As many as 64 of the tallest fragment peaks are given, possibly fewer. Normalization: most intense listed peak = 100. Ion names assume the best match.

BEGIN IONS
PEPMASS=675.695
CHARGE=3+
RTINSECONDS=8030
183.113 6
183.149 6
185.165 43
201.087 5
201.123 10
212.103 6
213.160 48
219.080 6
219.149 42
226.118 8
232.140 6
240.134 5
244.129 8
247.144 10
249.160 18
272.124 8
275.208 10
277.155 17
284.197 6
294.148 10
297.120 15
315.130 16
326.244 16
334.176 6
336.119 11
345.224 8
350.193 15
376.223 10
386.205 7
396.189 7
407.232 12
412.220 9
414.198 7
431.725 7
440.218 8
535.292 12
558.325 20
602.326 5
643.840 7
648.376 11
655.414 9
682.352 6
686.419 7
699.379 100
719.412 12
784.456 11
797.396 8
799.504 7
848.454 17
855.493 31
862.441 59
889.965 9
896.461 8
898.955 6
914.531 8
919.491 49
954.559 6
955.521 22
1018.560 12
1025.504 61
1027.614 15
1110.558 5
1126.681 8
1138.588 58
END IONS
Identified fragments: y(2) (275.208), y(5) (558.325), y(6) (686.419), y(7) (799.504), y(8) (914.531), y(9) (1027.614), y(10) (1126.681), y(16)(2+) (889.965), b(2) (247.144), b(3) (334.176), a(2) (219.149)
ID: FVSMYGDVVLDLKPADKK 90%
Elemental formula: C93H149N21O27S; Theoretical neutral mass: 2024.0652 Da; Residues whose order the peaks leave open: F1-V2, M4-V8, P14-D16
Likely interfering peptide: LVLYYPQEIGR [z=2] - b(2) (213.160), y(2) (232.140), b(3) (326.244), y(3) (345.224), y(5) (602.326), y(6) (699.379), y(7) (862.441), y(8) (1025.504), y(9) (1138.588)

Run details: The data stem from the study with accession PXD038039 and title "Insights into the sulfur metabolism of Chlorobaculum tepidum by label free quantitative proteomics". Sample from Chlorobaculum tepidum TLS. Conditions of this sample: material: whole cell lysate; time: 20 hours post incubation. Proteolysis was carried out with trypsin. For these spectra the fragmentation method was HCD.